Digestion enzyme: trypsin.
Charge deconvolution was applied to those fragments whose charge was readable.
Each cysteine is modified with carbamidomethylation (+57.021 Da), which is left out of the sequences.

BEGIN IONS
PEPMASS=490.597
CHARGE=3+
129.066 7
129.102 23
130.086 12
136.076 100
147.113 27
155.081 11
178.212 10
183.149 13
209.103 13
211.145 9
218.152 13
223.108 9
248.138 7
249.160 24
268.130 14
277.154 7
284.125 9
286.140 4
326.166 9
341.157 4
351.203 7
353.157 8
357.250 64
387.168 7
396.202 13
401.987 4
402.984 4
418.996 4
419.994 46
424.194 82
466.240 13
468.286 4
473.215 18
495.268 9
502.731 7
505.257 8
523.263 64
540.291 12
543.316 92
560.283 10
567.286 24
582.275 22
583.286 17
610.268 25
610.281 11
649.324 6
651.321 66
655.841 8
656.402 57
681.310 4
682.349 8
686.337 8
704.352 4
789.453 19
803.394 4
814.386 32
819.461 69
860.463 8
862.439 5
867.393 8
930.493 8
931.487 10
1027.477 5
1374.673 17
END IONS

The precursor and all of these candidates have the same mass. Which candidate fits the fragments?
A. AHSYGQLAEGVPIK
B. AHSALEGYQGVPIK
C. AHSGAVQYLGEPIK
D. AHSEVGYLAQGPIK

Answer: C, AHSGAVQYLGEPIK.

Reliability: confident, 99%
Annotation:
mz,ion
136.08,imm(Y)
543.32,y5+
424.19,b5+
819.46,y7+
651.32,b7+
523.26,b6+
357.25,y3+
656.40,y6+
814.39,b8+
147.11,y1+
249.16,int(YL-CO)
129.10,y1-H2O+
183.15,int(PI-CO)
396.20,a5+
209.10,b2+
130.09,y1-NH3+
284.13,int(GEP)
326.17,b7++
211.15,int(PI)
495.27,a6+
353.16,b4+
930.49,y8-NH3+
505.26,b6-H2O+
277.15,int(YL)
129.07,int(GA)
468.29,y4-H2O+